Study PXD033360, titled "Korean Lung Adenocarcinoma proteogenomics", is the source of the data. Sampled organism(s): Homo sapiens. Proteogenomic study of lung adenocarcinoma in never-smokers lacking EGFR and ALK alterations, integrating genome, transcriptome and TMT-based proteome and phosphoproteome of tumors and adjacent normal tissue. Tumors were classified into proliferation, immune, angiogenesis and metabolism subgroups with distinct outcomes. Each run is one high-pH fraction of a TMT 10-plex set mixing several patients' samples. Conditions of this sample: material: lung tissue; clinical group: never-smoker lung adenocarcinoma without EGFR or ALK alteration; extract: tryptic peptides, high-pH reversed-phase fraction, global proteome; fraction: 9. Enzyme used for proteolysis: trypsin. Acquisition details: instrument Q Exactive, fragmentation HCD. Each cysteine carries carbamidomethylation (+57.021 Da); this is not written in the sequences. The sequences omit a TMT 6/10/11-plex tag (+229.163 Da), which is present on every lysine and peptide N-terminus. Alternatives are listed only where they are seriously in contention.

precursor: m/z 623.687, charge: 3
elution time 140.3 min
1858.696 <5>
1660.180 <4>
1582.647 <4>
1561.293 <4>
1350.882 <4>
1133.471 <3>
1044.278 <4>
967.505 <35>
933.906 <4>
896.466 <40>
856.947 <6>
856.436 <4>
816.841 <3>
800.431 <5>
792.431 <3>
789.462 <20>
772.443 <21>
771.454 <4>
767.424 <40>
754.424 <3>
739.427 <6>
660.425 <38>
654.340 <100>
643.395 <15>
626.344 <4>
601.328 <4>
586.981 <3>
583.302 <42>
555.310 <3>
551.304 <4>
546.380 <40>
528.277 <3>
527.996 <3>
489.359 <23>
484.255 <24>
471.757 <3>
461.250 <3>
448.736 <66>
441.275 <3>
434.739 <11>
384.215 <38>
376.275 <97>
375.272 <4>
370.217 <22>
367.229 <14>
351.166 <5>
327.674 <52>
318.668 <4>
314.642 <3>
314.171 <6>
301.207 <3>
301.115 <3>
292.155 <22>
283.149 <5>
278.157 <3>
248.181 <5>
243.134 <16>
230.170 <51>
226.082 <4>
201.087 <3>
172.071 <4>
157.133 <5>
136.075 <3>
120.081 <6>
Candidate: HSEALEALENGIK (confidence 0.99)
PTMs: only the fixed ones | Elemental formula: C76[13C]8H139N19[15N]2O26 | Calculated mass: 1868.0409 Da | Intensity explained: 84% | Backbone bonds with an ion: 11 of 12 | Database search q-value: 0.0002 | Species: Homo sapiens | Residues the ladder does not order: S2-E3
Interpreted peaks: b_4 at 654.340, y_1 at 376.275, b_6++ at 448.736, b_4++ at 327.674, tag ion at 230.170, b_3 at 583.302, y_3 at 546.380, b_6 at 896.466, b_5 at 767.424, b_5++ at 384.215, y_4 at 660.425, b_7 at 967.505, b_7++ at 484.255, y_2 at 489.359, b_3++ at 292.155, y_5-NH3 at 772.443, y_5 at 789.462, int(LE) at 243.134, y_4-NH3 at 643.395, b_1 at 367.229, a_5 at 739.427, int(EAL) at 314.171, b_3-H2O++ at 283.149, a_4 at 626.344, y_5-H2O at 771.454, int(NG) at 172.071, b_4-H2O++ at 318.668, a_3 at 555.310, int(ENG) at 301.115, int(EA) at 201.087